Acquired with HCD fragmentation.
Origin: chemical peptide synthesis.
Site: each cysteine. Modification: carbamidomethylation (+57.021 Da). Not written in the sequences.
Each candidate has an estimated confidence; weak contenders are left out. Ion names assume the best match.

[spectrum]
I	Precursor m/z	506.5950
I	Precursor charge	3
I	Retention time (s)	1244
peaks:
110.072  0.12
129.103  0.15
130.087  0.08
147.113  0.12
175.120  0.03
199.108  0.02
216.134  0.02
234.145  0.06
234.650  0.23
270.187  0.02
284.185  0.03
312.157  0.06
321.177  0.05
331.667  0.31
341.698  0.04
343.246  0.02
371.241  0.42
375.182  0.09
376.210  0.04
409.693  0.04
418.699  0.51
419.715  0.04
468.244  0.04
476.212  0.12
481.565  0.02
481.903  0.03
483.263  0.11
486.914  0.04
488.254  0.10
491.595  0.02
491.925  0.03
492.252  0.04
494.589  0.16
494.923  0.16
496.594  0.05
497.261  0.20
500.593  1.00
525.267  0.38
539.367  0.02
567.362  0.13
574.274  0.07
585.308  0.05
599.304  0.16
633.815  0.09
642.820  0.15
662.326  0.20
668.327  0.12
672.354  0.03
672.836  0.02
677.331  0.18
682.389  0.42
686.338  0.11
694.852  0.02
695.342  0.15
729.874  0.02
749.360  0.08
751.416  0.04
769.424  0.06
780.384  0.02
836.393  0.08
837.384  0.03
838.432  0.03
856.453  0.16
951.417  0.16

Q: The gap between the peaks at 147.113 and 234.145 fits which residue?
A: Difference 87.032, in line with serine (S) (residue mass 87.032).

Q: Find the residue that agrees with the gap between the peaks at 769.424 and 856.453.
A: The gap is 87.029, which matches serine (S), residue mass 87.032.

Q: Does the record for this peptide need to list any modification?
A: No, none to report.

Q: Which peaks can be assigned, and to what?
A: 147.113 = y1 +K; 234.145 = y2 +S; 321.177 = y3 +S; 468.244 = y4 +F; 525.267 = y5 +G; 662.326 = y6 +H; 331.667 = y6++; 749.360 = y7 +S; 375.182 = y7++; 836.393 = y8 +S; 418.699 = y8++; 951.417 = y9 +D; 476.212 = y9++; 574.274 = y11++ +PV; 371.241 = b3 +RTL; 234.650 = b4++ +P; 567.362 = b5 +V; 284.185 = b5++; 682.389 = b6 +D; 341.698 = b6++; 769.424 = b7 +S; 856.453 = b8 +S; 497.261 = b9++ +H; 599.304 = b11++ +GF; 642.820 = b12++ +S; 686.338 = b13++ +S; 129.103 = y1-H2O; 130.087 = y1-NH3; 216.134 = y2-H2O; 409.693 = y8-H2O++; 751.416 = b7-H2O; 376.210 = b7-H2O++; 488.254 = b9-H2O++; 633.815 = b12-H2O++; 677.331 = b13-H2O++; 343.246 = a3; 539.367 = a5; 500.593 = prec-H2O+++; 312.157 = int PVD; 110.072 = immonium H

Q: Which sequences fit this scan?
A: RTLPVDSSHGFSSK
Conf.: 99%

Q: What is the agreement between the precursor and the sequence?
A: Referenced to the computed m/z of 506.5951, the error is -0.2 ppm.

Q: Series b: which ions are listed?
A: b3, b4, b5, b6, b7, b8, b9, b11, b12 and b13.

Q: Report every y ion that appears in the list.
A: y1, y2, y3, y4, y5, y6, y7, y8, y9 and y11.

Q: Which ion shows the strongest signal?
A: Ion: prec-H2O+++. m/z: 500.593. Corresponds to the whole peptide after loss of water.